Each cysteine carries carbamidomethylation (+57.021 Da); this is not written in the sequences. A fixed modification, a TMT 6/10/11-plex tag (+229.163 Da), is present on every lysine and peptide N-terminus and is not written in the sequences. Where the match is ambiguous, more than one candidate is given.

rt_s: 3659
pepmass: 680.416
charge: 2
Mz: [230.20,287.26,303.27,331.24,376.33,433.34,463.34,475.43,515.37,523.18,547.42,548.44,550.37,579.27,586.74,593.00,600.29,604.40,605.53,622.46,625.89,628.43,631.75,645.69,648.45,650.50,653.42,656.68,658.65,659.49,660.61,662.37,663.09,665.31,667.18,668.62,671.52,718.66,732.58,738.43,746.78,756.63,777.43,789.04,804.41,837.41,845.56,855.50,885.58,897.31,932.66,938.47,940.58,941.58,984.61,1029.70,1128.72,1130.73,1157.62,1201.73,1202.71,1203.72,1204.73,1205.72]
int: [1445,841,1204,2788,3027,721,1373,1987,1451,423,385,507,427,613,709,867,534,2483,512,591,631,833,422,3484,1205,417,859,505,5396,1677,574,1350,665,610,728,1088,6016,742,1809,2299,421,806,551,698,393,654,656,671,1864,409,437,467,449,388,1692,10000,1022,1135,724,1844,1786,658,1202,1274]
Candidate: TPSLQEVK (confidence 0.99)
Modifications: only the fixed ones
Formula: C55[13C]8H108N12[15N]2O18
Monoisotopic mass: 1358.8175 Da
Cleavages seen: 7 of 7
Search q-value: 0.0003
Protein's organism: Homo sapiens
Neutral mass: 1358.817 Da
Matched peaks: {"a1": 303.27, "b1": 331.24, "y1": 376.33, "y2": 475.43, "b3": 515.37, "y3": 604.40, "y3 M+1": 605.53, "b4": 628.43, "precursor-H2O^2+": 671.52, "y4": 732.58, "b5-H2O": 738.43, "b5": 756.63, "y5": 845.56, "b6": 885.58, "y6": 932.66, "b7": 984.61, "y7": 1029.70}

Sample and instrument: The sample material stems from Homo sapiens. Conditions of this sample: run type: fraction series; strain: Jurkat; material: cells; health: T-cell acute lymphoblastic leukemia cell line; time: 4 hours; tmt channels: vehicle (DMSO) x3, ALV1 1 µM, ALV2 1 µM; fraction: 12. The enzyme used for digestion was trypsin. Fragmentation by CID; spectra measured on Orbitrap Fusion Lumos. Fragment masses are of low resolution, good to about 0.5 m/z.